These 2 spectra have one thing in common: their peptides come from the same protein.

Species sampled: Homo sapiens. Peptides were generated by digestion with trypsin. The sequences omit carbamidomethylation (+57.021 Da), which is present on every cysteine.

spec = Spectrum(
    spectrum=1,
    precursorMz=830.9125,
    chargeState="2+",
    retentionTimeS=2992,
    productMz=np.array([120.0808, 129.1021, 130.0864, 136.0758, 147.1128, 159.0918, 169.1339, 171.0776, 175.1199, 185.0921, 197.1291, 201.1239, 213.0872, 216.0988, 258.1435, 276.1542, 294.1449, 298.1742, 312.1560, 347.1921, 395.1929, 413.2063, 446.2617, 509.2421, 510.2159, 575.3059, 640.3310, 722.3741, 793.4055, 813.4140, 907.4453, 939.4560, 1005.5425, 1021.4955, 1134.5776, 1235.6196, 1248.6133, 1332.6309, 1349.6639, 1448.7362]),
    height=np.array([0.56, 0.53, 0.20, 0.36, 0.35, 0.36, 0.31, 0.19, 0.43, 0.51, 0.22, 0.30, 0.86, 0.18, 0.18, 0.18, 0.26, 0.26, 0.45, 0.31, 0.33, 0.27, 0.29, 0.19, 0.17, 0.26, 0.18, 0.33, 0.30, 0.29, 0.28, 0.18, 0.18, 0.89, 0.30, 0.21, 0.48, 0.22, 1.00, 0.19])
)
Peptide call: DPVTNLNNAFEVAEK
Est. probability: 0.99
Ion assignments:
- y1, 147.1128
- y2, 276.1542
- y3, 347.1921
- y4, 446.2617
- y5, 575.3059
- y6, 722.3741
- y7, 793.4055
- y8, 907.4453
- y9, 1021.4955
- y10, 1134.5776
- y11, 1248.6133
- y12, 1349.6639
- y13, 1448.7362
- b2, 213.0872
- b3, 312.1560
- b4, 413.2063
- b6, 640.3310
- b9, 939.4560
- y1-H2O, 129.1021
- y1-NH3, 130.0864
- y2-H2O, 258.1435
- y12-NH3, 1332.6309
- b3-H2O, 294.1449
- b4-H2O, 395.1929
- b5-H2O, 509.2421
- b5-NH3, 510.2159
- a2, 185.0921
- internal-PV-CO, 169.1339
- internal-PV, 197.1291
- internal-VT, 201.1239
- internal-TN, 216.0988
- internal-PVT, 298.1742
- imm. F, 120.0808

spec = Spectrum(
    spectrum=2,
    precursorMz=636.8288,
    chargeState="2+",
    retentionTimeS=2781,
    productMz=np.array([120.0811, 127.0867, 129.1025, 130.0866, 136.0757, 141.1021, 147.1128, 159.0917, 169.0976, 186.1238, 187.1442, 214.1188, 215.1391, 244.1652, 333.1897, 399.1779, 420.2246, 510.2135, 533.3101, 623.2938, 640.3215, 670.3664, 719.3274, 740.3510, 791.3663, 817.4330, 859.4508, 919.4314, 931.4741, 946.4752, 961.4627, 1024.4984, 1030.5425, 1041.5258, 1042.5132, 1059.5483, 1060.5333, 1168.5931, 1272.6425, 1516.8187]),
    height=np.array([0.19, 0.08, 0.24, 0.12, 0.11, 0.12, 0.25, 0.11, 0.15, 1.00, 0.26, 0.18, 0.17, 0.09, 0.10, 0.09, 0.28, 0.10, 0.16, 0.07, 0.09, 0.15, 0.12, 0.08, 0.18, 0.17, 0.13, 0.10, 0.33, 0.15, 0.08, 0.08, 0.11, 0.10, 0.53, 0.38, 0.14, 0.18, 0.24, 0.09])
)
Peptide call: NVQNFHISWK
Est. probability: 0.99
Ion assignments:
- y1, 147.1128
- y2, 333.1897
- y3, 420.2246
- y4, 533.3101
- y5, 670.3664
- y6, 817.4330
- y7, 931.4741
- y8, 1059.5483
- b2, 214.1188
- b6, 740.3510
- y1-H2O, 129.1025
- y1-NH3, 130.0866
- y8-H2O, 1041.5258
- y8-NH3, 1042.5132
- a2, 186.1238
- p, 1272.6425
- internal-NFH, 399.1779
- imm. F, 120.0811
- imm. W, 159.0917

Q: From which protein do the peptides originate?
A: Alpha-actinin-4 (ACTN4, O43707).

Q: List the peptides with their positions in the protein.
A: NVQNFHISWK (184-193), DPVTNLNNAFEVAEK (219-233).

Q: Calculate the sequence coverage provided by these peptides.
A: 25 of the 911 residues, or 3%.